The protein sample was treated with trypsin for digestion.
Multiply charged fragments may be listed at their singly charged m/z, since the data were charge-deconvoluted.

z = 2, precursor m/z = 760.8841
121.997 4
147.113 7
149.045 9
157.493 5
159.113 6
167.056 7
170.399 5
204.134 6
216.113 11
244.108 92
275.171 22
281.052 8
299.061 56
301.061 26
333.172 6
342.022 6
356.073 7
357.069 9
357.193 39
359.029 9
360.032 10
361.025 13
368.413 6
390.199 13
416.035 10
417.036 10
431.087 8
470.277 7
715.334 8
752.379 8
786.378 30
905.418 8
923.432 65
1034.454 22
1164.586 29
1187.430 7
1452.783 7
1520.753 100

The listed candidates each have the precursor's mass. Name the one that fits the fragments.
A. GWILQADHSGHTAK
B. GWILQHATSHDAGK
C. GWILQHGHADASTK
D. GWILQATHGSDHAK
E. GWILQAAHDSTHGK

Answer: B
The matched b and y ions number 6 for A, 11 for B, 7 for C, 6 for D and 7 for E.

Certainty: 0.99
Assignments:
| m/z | ion |
|---|---|
| 147.113 | y1 |
| 204.134 | y2 |
| 275.171 | y3 |
| 390.199 | y4 |
| 715.334 | y7 |
| 786.378 | y8 |
| 923.432 | y9 |
| 1164.586 | y11 |
| 244.108 | b2 |
| 357.193 | b3 |
| 470.277 | b4 |
| 905.418 | y9-H2O |
| 216.113 | a2 |
| 752.379 | p-NH3 2+ |
| 1520.753 | p |